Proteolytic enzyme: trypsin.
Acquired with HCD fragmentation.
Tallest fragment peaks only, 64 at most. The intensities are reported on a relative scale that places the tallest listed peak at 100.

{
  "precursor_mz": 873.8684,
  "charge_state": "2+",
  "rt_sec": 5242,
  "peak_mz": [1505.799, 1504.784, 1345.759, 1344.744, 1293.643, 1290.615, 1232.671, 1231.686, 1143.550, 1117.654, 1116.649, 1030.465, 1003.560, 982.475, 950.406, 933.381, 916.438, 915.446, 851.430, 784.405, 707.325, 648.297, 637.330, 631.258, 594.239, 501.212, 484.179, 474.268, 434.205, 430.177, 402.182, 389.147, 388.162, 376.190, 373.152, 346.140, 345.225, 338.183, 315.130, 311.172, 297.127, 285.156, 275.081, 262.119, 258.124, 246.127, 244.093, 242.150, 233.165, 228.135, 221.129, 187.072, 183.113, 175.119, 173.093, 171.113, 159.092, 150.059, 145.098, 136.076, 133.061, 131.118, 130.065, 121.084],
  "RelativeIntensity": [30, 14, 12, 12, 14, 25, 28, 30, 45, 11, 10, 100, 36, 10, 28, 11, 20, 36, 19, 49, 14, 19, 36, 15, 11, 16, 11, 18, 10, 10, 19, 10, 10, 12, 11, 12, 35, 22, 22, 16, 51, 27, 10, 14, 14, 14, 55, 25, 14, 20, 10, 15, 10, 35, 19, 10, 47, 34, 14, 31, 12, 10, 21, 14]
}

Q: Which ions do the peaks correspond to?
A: 150.059 y1, 297.127 y2, 173.093 b2, 434.205 b4, 594.239 b5, 707.325 b6, 950.406 b8, 933.381 b8-NH3, 145.098 a2, 159.092 imm(W)

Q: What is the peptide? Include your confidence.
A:
1. TAFNC[+57.0215]LNEWADQFM (confidence 99%)
Probable co-eluting peptide: LNGLNGSNETETTFIDMFYEGLR (3+, m/z 874.41): 175.119 y1, 228.135 b2, 285.156 b3, 345.225 y3, 474.268 y4, 637.330 y5, 784.405 y6, 915.446 y7, 1030.465 y8, 1143.550 y9, 1290.615 y10